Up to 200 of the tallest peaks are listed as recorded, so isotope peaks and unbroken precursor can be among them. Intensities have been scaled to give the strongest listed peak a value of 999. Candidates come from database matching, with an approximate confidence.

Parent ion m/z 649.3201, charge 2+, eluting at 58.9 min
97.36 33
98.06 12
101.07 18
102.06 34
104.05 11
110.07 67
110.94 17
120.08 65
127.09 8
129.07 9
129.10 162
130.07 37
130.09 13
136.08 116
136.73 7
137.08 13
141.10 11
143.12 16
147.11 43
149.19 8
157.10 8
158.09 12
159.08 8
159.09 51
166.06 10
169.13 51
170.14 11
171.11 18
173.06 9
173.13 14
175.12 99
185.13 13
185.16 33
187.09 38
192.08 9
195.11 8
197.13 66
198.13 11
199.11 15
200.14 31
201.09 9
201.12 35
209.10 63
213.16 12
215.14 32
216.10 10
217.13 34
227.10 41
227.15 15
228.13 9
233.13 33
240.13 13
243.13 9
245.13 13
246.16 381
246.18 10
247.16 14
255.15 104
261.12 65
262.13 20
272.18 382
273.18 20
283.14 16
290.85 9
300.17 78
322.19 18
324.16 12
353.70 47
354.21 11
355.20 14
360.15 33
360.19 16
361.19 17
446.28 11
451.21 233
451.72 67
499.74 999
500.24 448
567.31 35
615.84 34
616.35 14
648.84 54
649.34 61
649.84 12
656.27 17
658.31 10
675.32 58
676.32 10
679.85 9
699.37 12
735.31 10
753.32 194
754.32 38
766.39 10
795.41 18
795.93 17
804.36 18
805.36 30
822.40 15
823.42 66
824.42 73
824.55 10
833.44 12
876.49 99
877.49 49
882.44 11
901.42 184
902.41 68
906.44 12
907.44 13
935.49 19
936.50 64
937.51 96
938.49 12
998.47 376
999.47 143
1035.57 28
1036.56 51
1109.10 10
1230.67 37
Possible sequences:
* WIPPEWQDAR, 0.99
Mods: none
Formula: C61H84N16O16
Explained intensity: 59%
Protein match: Uncharacterized protein (Pden_3092, A1B6M9)
Protein positions: 325-334
Stretches of unproven order: W1-I2, W6-D8
Fragment matches:
| m/z | ion |
|---|---|
| 499.74 | y8^2 |
| 500.24 | y8^2+i |
| 272.18 | a2 |
| 246.16 | y2 |
| 998.47 | y8 |
| 451.21 | y7^2 |
| 753.32 | int(PPEWQD) |
| 901.42 | y7 |
| 999.47 | y8+i |
| 175.12 | y1 |
| 300.17 | b2 |
| 451.72 | y7^2+i |
| 675.32 | y5 |
| 159.09 | imm W |
| 227.10 | int(PE) |
| 754.32 | int(PPEWQD)+i |
| 102.06 | imm E |
| 273.18 | a2+i |
| 804.36 | y6 |
| 101.07 | imm Q |
| 656.27 | int(PEWQD) |
| 199.11 | int(PE-CO) |
| 247.16 | y2+i |
| 158.09 | y1-NH3 |
| 324.16 | int(PPE) |
| 676.32 | y5+i |
| 195.11 | int(PP) |

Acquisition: Biological source: Paracoccus denitrificans SD1. Cleavage enzyme: trypsin. Mass spectrometer: Orbitrap Exploris 480. Fragmentation method: HCD.